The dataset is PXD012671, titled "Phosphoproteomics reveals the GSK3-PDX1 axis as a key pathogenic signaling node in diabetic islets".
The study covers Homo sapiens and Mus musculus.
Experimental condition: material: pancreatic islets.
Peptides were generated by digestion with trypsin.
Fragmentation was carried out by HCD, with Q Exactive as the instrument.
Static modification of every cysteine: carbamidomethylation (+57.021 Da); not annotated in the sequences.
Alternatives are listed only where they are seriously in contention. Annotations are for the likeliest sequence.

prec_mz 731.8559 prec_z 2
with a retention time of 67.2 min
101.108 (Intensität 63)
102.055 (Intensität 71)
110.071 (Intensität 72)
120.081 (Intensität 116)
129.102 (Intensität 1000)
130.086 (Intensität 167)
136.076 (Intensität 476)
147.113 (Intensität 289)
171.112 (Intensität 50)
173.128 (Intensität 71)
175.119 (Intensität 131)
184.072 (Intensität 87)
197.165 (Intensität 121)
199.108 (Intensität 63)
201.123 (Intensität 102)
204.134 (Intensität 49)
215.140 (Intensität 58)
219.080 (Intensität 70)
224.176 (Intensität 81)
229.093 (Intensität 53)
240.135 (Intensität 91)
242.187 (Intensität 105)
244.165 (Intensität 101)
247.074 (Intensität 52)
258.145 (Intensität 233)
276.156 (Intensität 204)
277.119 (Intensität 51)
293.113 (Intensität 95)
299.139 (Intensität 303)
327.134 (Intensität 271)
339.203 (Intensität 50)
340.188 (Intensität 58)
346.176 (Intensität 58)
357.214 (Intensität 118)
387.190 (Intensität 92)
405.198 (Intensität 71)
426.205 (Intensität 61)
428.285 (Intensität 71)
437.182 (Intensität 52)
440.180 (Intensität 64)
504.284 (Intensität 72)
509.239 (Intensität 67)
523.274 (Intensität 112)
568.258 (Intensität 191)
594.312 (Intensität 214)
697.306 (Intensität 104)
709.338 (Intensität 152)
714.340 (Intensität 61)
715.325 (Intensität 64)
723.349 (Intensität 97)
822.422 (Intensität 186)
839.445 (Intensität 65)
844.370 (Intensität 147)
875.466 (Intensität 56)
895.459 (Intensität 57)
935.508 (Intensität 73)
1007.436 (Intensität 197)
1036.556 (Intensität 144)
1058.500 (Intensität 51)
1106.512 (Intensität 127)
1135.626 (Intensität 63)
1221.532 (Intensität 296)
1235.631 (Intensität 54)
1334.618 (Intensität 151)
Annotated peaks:
m/z 147.11: y(1) +K
m/z 276.16: y(2) +E
m/z 405.20: y(3) +E
m/z 568.26: y(4) +Y
m/z 697.31: y(5) +E
m/z 844.37: y(6) +F
m/z 1007.44: y(7) +Y
m/z 1106.51: y(8) +V
m/z 1221.53: y(9) +D
m/z 1334.62: y(10) +L
m/z 242.19: b(2) +KL
m/z 357.21: b(3) +D
m/z 895.46: b(7)
m/z 129.10: y(1)-H2O
m/z 130.09: y(1)-NH3
m/z 258.15: y(2)-H2O
m/z 387.19: y(3)-H2O
m/z 224.18: b(2)-H2O
m/z 339.20: b(3)-H2O
m/z 340.19: b(3)-NH3
m/z 101.11: a(1)
m/z 723.35: precursor-NH3^2
m/z 277.12: int(FE)
m/z 293.11: int(EY)
m/z 440.18: int(YFE)
m/z 102.06: imm E
m/z 120.08: imm F
m/z 136.08: imm Y
Top hit: KLDVYFEYEEK, probability 0.99
Chemical formula: C69H99N13O22 | Precursor error: -3.8 ppm | Share of listed intensity explained: 58% | Cleavages seen: 10 of 10 | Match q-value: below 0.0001 | Observed mass: 1461.697 Da | Residues the ladder does not order: none